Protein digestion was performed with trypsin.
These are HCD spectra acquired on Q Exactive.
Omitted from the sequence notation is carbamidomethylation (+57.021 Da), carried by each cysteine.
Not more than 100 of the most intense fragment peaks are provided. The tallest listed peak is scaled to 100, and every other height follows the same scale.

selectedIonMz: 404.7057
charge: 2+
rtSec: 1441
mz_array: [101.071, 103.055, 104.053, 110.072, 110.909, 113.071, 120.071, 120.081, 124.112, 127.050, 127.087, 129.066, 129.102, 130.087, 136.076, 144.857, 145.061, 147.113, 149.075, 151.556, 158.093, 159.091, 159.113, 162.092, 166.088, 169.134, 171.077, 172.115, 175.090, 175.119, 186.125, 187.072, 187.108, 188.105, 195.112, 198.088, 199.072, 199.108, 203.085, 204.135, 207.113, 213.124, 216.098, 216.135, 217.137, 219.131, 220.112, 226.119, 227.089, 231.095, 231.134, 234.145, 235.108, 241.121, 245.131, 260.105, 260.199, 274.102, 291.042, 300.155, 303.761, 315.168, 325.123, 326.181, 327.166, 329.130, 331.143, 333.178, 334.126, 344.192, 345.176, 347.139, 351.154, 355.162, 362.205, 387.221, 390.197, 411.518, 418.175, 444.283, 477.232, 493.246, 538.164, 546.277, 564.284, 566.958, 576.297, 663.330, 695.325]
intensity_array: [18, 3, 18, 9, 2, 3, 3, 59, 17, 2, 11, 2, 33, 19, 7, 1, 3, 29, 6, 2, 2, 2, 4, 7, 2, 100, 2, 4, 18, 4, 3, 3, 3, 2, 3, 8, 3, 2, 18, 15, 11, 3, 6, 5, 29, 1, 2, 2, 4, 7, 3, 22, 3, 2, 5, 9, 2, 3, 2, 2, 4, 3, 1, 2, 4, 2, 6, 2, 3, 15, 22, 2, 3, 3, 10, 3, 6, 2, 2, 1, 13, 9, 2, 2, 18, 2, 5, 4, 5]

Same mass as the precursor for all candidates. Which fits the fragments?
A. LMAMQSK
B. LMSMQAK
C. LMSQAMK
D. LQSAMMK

Selected: A, LMAMQSK.

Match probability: 99%
Ion assignments:
| m/z | ion |
|---|---|
| 101.071 | imm Q |
| 104.053 | imm M |
| 129.102 | y1-18 |
| 130.087 | y1-17 |
| 147.113 | y1 |
| 216.135 | y2-18 |
| 217.137 | a2 |
| 234.145 | y2 |
| 245.131 | b2 |
| 329.130 | internal MQS-18 |
| 331.143 | internal AMQ |
| 334.126 | internal MAM |
| 344.192 | y3-18 |
| 345.176 | y3-17 |
| 347.139 | internal MQS |
| 362.205 | y3 |
| 418.175 | internal AMQS |
| 493.246 | y4 |
| 546.277 | y5-18 |
| 564.284 | y5 |
| 695.325 | y6 |